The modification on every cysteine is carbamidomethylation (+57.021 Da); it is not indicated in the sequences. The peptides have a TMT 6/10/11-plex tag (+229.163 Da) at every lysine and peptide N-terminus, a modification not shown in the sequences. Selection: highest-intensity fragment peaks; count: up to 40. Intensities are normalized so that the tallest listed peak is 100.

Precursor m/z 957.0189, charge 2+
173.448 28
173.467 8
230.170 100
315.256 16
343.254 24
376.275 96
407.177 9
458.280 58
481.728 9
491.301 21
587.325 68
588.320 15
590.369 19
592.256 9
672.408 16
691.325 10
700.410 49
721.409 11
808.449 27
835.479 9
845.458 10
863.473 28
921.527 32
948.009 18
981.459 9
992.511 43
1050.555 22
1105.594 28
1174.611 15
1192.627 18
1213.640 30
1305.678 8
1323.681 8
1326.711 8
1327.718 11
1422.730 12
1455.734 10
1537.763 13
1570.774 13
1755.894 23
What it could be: {"IDEIYELSMVDK": "high, 99%"}
Modifications: only the fixed ones
Formula: C80[13C]8H143N15[15N]2O27S
Theoretical neutral mass: 1912.0269 Da
Error: -1.9 ppm
Matched intensity: 87%
Order taken from the database: none
Fragment annotation:
230.170  whole tag
376.275  y1
587.325  b3
458.280  b2
700.410  b4
992.511  b6
921.527  y6
1213.640  y8
863.473  b5
1105.594  b7
808.449  y5
343.254  b1
1050.555  y7
491.301  y2
590.369  y3
948.009  p-H2O^2
1192.627  b8
672.408  a4
315.256  a1
1174.611  b8-H2O
1537.763  b11
1570.774  y11
1422.730  b10
1327.718  y9 iso1
721.409  y4
845.458  b5-H2O
1455.734  y10
835.479  a5
1323.681  b9
1326.711  y9

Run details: Material from Arabidopsis thaliana was analysed. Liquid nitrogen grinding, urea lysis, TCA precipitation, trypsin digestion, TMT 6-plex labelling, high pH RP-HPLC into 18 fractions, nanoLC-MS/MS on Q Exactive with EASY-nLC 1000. The proteins underwent trypsin digestion. Data were collected with HCD fragmentation on Q Exactive.